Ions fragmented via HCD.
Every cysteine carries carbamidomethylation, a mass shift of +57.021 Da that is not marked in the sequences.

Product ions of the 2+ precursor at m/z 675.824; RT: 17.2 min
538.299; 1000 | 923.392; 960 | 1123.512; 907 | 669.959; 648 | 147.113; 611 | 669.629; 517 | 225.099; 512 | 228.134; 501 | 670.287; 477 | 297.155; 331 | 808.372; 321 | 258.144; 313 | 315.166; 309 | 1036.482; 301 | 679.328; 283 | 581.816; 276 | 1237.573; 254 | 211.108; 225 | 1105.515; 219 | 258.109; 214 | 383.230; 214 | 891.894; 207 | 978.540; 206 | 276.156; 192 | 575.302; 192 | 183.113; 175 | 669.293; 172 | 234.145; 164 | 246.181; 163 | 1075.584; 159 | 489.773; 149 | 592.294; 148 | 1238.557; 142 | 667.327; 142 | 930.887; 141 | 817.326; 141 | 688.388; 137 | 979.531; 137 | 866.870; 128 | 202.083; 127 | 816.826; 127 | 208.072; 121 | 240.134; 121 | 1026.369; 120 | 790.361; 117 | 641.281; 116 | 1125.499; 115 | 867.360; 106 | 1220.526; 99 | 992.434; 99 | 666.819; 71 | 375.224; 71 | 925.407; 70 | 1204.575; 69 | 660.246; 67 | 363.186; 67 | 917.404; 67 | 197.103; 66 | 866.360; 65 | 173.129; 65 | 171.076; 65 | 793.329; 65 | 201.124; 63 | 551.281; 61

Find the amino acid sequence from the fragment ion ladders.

The precursor m/z of 675.824 at charge 2+ translates to a neutral mass of 1349.633 Da.

y ladder as read from the C-terminus, with water plus a proton (19.018) as the base:
y1 147.113: +128.095 = K
y2 234.145: +87.032 = S
y3 363.186: +129.041 = E
y5 592.294: +229.108 = a gap (could be Q + T, in either order)
y6 679.328: +87.034 = S
y7 808.372: +129.044 = E
y8 923.392: +115.020 = D
y9 1036.482: +113.090 = L/I
y10 1123.512: +87.030 = S
Difference between MH+ and the last y ion: 227.13 = a gap (could be A + R, or L/I + N, or Q + V, in either order)

b fragments, read from the N-terminus, starting with one proton (1.007):
b2 228.134: +227.127 = a gap (could be A + R, or L/I + N, or Q + V, in either order)
b3 315.166: +87.032 = S

So far the sequence reads (227.127 Da)SLDES(229.108 Da)ESK, with masses in place of the unread parts. Leu and Ile weigh the same, so both are written L.

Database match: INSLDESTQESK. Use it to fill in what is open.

- IN: calculated 227.127, observed 227.127
- TQ: calculated 229.106, observed 229.108
Calculated mass 1349.631 Da; observed 1349.633 Da.

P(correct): 0.99
Assignments: 147.113 = y1, 173.129 = internal-SL-28, 183.113 = internal-SL-18, 201.124 = internal-SL, 202.083 = internal-NS, 211.108 = b2-17, 228.134 = b2, 234.145 = y2, 258.109 = internal-QE, 297.155 = b3-18, 315.166 = b3, 363.186 = y3, 592.294 = y5, 666.819 = precursor-18^2, 679.328 = y6, 790.361 = y7-18, 808.372 = y7, 923.392 = y8, 1036.482 = y9, 1123.512 = y10, 1220.526 = y11-17